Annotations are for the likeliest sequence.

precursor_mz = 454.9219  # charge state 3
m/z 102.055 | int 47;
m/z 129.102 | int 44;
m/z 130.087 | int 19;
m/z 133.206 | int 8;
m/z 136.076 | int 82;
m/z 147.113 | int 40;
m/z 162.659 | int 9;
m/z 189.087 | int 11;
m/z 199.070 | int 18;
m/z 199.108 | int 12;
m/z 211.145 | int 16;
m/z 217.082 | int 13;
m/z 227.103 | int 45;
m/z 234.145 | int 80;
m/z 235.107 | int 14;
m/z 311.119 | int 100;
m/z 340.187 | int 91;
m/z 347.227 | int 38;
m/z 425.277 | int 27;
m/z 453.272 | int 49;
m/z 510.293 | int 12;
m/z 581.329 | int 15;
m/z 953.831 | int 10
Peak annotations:
147.11	y1 +K
234.15	y2 +S
347.23	y3 +L
510.29	y4 +Y
581.33	y5 +A
211.15	b2 +LP
340.19	b3 +E
453.27	b4 +L
129.10	y1-18
130.09	y1-17
425.28	a4
189.09	internal SE-28
199.07	internal SE-18
199.11	internal PE-28
217.08	internal SE
227.10	internal PE
235.11	internal AY
102.06	E immonium
136.08	Y immonium
Assignment: LPELLSEAYLSK (prob. 99%)
Modified residues: none; Elemental formula: C63H103N13O20; Precursor mass error: -0.3 ppm; Intensity explained: 84%; Bonds covered: 8 of 11; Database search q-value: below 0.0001; Protein match: tRNA-2-methylthio-N(6)-dimethylallyladenosine synthase (miaB, O31778); Residues: 175-186; Precursor neutral mass: 1361.744 Da

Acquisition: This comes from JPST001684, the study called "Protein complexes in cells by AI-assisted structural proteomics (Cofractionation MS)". The sample material stems from Bacillus subtilis subsp. subtilis str. 168. The sample: strain: 168. Protein cleavage by trypsin. What were the spectra measured on? Q Exactive.